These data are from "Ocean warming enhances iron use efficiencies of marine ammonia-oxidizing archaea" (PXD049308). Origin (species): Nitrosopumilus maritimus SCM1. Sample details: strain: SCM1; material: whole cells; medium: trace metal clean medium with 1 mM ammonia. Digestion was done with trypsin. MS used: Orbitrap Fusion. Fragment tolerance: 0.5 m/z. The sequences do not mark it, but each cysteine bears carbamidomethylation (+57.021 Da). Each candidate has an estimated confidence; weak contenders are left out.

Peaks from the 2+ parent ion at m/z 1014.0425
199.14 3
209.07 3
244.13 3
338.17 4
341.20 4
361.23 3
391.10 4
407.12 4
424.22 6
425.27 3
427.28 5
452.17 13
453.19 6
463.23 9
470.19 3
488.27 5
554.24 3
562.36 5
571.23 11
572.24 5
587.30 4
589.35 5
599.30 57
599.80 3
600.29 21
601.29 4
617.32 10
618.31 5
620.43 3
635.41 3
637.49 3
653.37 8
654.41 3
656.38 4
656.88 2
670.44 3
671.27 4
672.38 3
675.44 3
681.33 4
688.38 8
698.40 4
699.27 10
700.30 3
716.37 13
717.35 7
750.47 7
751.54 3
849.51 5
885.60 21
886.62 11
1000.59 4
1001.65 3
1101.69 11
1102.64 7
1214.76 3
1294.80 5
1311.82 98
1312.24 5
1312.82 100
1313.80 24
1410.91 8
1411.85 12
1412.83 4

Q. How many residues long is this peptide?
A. The peptide has 18 residues.

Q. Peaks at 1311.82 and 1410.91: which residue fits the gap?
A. Measured gap 99.09 versus residue mass 99.07: a match to valine (V).

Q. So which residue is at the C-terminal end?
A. K, lysine.

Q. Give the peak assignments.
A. 199.14 a2, 209.07 b2-H2O, 244.13 y2-NH3, 338.17 b3-H2O, 452.17 b4-H2O, 463.23 y4, 470.19 b4, 562.36 y5, 589.35 a5, 599.30 b5-H2O, 617.32 b5, 618.31 b5 iso1, 675.44 y6, 688.38 a6, 698.40 b6-H2O, 699.27 b6-NH3, 700.30 b6-NH3 iso1, 716.37 b6, 717.35 b6 iso1, 885.60 y8, 886.62 y8 iso1, 1000.59 y9, 1101.69 y10, 1102.64 y10 iso1, 1214.76 y11, 1294.80 y12-NH3, 1311.82 y12, 1410.91 y13

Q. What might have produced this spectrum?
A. EPENFVPITDPLIVTTNK [99%]

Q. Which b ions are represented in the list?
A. b4, b5 and b6.

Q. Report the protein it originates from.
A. LTD domain-containing protein (Nmar_0616, A9A383), residues 482 to 499.

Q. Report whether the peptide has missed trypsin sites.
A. Missed sites: 0.